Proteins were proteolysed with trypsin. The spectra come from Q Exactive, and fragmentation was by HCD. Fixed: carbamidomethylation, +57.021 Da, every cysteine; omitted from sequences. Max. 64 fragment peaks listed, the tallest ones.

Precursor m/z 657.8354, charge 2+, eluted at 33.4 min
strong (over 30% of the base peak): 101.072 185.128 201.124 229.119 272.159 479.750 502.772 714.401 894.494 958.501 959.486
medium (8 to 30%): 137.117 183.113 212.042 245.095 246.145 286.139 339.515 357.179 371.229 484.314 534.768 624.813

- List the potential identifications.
  LDQPM(ox)TEIVSR(+10) (0.99)

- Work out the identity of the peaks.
  * 101.072 = Imm-Q
* 479.750 = y8^2
* 894.494 = y8-CH4SO
* 958.501 = y8
* 185.128 = y1
* 201.124 = a2
* 714.401 = y6
* 229.119 = b2
* 272.159 = y2
* 371.229 = y3
* 357.179 = b3
* 484.314 = y4
* 245.095 = internal PM(ox)

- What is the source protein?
  Ubiquitin-like modifier-activating enzyme 1 (UBA1, P22314, Homo sapiens), residues 1011 to 1021.